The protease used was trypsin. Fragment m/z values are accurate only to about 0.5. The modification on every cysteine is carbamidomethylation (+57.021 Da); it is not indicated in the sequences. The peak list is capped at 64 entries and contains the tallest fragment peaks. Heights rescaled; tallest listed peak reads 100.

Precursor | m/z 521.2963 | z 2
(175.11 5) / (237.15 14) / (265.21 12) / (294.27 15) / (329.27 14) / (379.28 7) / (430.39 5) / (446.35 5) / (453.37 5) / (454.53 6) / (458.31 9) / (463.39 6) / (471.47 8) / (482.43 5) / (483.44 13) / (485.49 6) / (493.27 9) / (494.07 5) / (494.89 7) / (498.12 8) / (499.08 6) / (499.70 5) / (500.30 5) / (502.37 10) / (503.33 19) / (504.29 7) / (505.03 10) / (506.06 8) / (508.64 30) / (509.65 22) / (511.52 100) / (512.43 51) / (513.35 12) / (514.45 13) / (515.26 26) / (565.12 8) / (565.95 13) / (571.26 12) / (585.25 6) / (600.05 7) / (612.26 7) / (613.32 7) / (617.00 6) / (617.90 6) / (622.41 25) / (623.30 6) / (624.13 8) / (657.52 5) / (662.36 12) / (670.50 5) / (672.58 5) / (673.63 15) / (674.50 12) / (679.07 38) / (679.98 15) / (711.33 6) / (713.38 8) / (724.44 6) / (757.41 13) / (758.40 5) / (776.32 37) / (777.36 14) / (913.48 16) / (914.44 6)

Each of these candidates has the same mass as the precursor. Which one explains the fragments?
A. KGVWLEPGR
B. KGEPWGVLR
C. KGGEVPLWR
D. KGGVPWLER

Candidate A. The b and y ion matches total 9 for A, 2 for B, 5 for C and 2 for D.

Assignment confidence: 99%
Annotation: 175.11 = y1 | 329.27 = y3 | 379.28 = y6++ | 453.37 = b4-H2O | 458.31 = y4 | 571.26 = y5 | 713.38 = b6 | 757.41 = y6 | 758.40 = y6 iso1 | 913.48 = y8 | 914.44 = y8 iso1